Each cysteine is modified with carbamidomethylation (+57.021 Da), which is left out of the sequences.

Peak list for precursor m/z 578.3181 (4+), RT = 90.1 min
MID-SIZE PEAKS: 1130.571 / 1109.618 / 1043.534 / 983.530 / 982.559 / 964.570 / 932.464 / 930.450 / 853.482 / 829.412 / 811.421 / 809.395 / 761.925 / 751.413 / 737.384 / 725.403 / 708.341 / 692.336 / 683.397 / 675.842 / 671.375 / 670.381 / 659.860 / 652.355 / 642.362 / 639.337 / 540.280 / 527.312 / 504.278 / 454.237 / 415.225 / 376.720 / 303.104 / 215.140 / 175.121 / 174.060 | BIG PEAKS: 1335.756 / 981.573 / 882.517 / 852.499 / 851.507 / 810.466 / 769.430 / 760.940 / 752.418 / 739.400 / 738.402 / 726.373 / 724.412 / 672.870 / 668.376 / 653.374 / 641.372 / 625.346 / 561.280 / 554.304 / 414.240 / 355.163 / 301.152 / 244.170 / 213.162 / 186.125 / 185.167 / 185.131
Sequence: SEVLAEESIVCLQKALN(+0.98)HLR, outside chance, 30%; or none of these, favoured, 70%
Observed mass: 2309.243 Da
Identified fragments:
175.121  y1
540.280  y4
653.374  y5
724.412  y6
852.499  y7
829.412  b15++
668.376  y11-NH3++

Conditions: This sample is of Homo sapiens origin. Proteins were proteolysed with trypsin. The instrument was Q Exactive, and the fragmentation method was HCD.